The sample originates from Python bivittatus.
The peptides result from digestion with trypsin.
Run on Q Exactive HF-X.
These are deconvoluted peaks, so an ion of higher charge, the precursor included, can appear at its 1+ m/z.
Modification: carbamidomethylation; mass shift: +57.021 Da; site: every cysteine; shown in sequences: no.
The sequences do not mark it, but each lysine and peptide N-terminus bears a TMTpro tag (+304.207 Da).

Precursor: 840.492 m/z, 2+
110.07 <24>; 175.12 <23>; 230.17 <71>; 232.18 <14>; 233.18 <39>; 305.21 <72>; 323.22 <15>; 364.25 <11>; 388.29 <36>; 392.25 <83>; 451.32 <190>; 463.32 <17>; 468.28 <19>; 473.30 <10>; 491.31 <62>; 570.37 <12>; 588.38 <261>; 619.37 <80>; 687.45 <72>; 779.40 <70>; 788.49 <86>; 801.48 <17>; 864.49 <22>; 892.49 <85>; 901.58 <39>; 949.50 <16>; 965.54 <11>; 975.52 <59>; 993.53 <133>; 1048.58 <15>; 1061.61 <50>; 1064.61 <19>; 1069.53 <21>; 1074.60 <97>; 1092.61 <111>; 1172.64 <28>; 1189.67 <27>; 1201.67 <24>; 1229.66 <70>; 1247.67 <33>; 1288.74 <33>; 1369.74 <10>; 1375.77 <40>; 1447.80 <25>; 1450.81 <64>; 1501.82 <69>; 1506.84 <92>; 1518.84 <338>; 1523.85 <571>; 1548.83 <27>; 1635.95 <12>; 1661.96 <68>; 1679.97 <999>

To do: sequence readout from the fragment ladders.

With m/z 840.492 and charge 2+, the precursor has a neutral mass of 1678.969 Da.

Beginning at water plus a proton (19.018), read the y ions from the C-terminus:
y1 451.32: +432.30 = K(+304.21)
y2 588.38: +137.06 = H
y3 687.45: +99.07 = V
y4 788.49: +101.04 = T
y5 901.58: +113.09 = L/I
y6 1061.61: +160.03 = C(+57.02)
y7 1189.67: +128.06 = Q
y8 1288.74: +99.07 = V
Delta mass, final y ion to intact peptide (MH+): 391.24 = S with the terminal +304.21

The b-ion series, read from the N-terminus, with a start of 1.007 (one proton):
b1 392.25: +391.24 = S with the terminal +304.21
b2 491.31: +99.06 = V
b3 619.37: +128.06 = Q
b4 779.40: +160.03 = C(+57.02)
b5 892.49: +113.09 = L/I
b6 993.53: +101.04 = T
b7 1092.61: +99.08 = V
b8 1229.66: +137.05 = H
Difference between MH+ less water and the last b ion: 432.31 = K(+304.21)

The spectrum matches SVQCLTVHK, whose calculated mass is 1678.969 Da. The steps do not tell L from I, so the letters chosen there are not shown by the ladders.

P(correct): 99%
Peaks accounted for:
H immonium	110.07
cleaved tag	305.21
a1	364.25
b1	392.25
y1	451.32
a2	463.32
b2-H2O	473.30
b2	491.31
y2-H2O	570.37
y2	588.38
b3	619.37
y3	687.45
b4	779.40
y4	788.49
a5	864.49
b5	892.49
y5	901.58
a6	965.54
b6-H2O	975.52
b6	993.53
y6	1061.61
a7	1064.61
b7-H2O	1074.60
b7	1092.61
y7-NH3	1172.64
y7	1189.67
a8	1201.67
b8	1229.66
y8	1288.74
p	1679.97